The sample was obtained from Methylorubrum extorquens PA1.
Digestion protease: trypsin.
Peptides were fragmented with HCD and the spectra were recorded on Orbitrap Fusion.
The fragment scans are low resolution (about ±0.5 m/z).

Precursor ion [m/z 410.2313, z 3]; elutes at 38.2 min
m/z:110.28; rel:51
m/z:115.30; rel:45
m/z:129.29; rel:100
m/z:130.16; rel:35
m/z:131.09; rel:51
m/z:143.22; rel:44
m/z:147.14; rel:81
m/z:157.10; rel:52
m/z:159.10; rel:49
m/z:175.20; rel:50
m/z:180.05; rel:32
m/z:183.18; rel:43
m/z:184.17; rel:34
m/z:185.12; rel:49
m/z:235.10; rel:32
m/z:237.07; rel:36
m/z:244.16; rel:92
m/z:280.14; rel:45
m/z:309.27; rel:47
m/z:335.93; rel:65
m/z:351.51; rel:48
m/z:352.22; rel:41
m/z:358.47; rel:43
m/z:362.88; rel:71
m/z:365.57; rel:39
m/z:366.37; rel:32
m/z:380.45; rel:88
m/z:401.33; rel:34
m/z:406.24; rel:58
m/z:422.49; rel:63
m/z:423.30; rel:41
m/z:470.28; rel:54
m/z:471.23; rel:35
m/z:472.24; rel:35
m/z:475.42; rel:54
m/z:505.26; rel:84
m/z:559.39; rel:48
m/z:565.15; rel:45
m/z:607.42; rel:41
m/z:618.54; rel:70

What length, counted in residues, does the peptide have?
Residues: 11.

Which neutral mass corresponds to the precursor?
A neutral mass of 1227.672 Da follows from (m/z − 1.00728) × 3.

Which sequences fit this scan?
[Carbamyl]-VHVGEHGILPK - 85%

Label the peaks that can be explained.
y1 147.14, y2 244.16, y4 470.28, y9++ 475.42, b2 280.14, b7++ 380.45

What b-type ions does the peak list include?
b2 and b7.

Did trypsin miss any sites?
None were missed.

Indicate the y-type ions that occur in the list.
y1, y2, y4 and y9.

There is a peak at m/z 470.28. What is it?
Peak m/z 470.28 -> y4: the last 4 residues (ILPK), charge 1+.